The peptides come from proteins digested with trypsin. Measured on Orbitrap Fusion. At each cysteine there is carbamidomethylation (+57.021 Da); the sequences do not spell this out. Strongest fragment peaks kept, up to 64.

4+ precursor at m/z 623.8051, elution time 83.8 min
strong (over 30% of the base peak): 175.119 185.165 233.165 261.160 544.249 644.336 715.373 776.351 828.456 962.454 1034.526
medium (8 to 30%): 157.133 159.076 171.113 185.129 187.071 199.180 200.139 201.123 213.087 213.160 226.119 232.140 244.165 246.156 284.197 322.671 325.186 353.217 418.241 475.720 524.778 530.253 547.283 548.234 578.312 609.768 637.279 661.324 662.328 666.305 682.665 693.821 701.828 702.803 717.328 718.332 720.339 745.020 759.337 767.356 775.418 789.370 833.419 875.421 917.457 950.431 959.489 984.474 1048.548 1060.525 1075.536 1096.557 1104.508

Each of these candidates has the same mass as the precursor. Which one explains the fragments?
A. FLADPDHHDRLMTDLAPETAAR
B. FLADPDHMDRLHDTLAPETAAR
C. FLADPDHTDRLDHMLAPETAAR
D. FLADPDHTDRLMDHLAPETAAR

C, namely FLADPDHTDRLDHMLAPETAAR.

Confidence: almost certain, 99%
Matched peaks: {"y1": 175.119, "a2": 233.165, "y2": 246.156, "b2": 261.160, "y6++": 322.671, "y4": 418.241, "y5-NH3": 530.253, "y5": 547.283, "y6": 644.336, "y18+++": 682.665, "y7": 715.373, "b13++": 767.356, "y8": 828.456, "y16++": 917.457, "y9": 959.489, "y10": 1096.557}